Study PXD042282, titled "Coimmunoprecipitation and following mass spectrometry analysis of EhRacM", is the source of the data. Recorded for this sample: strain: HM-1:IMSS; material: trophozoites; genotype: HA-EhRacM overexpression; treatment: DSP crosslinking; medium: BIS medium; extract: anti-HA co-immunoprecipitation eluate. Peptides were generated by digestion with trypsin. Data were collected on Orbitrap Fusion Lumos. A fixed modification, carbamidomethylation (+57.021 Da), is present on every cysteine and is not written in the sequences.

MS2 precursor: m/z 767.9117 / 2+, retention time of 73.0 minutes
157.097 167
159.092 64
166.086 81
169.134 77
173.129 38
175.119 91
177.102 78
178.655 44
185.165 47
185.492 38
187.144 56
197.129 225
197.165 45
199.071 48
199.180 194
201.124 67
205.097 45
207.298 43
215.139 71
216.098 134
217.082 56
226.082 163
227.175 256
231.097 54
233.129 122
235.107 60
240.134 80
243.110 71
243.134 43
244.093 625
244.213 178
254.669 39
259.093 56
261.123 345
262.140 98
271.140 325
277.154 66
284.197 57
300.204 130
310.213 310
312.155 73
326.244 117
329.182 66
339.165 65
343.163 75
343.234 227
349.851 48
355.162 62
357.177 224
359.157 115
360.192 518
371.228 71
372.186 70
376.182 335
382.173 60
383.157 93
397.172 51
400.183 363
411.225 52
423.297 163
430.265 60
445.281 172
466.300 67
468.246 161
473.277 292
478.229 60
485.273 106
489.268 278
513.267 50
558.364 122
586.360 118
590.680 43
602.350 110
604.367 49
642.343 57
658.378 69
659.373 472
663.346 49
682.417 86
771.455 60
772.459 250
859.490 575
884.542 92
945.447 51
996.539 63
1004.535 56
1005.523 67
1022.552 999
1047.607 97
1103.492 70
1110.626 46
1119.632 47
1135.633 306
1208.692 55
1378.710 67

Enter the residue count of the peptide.
Residue count: 14.

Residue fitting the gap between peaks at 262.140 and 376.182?
Subtraction gives 114.042, which matches the residue mass of asparagine (N) (114.043).

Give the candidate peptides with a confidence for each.
GVNEIYSLGLLNDK
Certainty: 0.99
Not ruled out: none in contention

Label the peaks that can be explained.
157.10 = b2; 262.14 = y2; 271.14 = b3; 284.20 = internal LGL; 339.17 = internal NEI-H2O; 343.16 = internal VNE; 357.18 = internal NEI; 359.16 = y3-NH3; 371.23 = internal SLGL; 372.19 = a4; 376.18 = y3; 382.17 = b4-H2O; 383.16 = b4-NH3; 400.18 = b4; 485.27 = a5; 489.27 = y4; 513.27 = b5; 602.35 = y5; 642.34 = y6-NH3; 659.37 = y6; 772.46 = y7; 859.49 = y8; 1004.54 = y9-H2O; 1005.52 = y9-NH3; 1022.55 = y9; 1135.63 = y10; 1378.71 = y12

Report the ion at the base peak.
mz=1022.552; ion=y9; description=the last 9 residues (YSLGLLNDK), charge 1+

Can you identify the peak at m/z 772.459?
m/z 772.459 corresponds to y7, i.e. the last 7 residues (LGLLNDK), charge 1+.